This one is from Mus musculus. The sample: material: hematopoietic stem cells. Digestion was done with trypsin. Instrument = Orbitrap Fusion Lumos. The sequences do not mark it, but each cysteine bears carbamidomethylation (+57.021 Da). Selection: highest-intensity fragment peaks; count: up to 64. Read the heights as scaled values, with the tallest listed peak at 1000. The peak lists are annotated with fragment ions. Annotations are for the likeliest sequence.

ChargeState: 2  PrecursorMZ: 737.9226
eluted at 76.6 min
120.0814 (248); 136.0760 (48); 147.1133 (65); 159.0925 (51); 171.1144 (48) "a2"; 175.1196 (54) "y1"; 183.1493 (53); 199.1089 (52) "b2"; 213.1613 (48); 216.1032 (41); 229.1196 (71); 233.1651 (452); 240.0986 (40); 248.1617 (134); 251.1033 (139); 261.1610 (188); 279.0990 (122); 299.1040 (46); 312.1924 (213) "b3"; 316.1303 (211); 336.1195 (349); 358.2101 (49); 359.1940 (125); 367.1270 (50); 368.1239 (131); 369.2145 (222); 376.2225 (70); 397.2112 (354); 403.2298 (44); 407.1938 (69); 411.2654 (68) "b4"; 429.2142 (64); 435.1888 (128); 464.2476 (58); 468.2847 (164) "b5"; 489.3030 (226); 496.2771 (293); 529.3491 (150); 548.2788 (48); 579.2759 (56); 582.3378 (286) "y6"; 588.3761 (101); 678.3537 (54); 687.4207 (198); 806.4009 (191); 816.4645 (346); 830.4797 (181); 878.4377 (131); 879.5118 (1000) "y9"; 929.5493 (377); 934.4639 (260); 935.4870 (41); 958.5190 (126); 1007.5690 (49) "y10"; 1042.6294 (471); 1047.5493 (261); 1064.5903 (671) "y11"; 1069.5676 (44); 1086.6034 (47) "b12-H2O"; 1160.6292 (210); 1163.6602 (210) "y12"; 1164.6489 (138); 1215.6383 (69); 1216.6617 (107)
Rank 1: TPIVGQPSIPGGPVR 0.99
Chemical formula: C66H111N19O19
Theoretical neutral mass: 1473.8304 Da
Precursor error: +0.2 ppm
Intensity explained: 27%
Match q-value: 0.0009
Organism: Bos taurus